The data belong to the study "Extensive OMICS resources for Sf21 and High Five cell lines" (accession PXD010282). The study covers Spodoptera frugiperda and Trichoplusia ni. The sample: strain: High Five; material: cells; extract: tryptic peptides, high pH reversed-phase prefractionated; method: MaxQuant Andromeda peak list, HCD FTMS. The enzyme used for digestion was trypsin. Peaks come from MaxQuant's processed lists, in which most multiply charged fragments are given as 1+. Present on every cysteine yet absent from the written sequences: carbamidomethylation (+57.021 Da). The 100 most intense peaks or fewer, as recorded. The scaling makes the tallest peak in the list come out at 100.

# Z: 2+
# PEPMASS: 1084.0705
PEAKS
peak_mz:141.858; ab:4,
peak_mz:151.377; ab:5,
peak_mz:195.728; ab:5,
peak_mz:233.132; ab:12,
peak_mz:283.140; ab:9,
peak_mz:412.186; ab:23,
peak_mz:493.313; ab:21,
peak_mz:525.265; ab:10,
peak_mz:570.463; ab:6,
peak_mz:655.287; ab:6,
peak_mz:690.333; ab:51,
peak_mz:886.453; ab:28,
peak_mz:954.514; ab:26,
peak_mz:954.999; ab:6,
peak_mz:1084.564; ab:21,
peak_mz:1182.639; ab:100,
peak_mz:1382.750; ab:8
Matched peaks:
mz,ion
690.333,y6
886.453,y8
1182.639,y11
1382.750,y13
655.287,b6-NH3
233.132,a2
283.140,PAN internal
412.186,PANE internal
493.313,PAKPV internal
525.265,PANEL internal
Peptide call: M(ox)LPANELTVPAKPVPEETSK
Certainty: 0.60
Observed mass: 2166.126 Da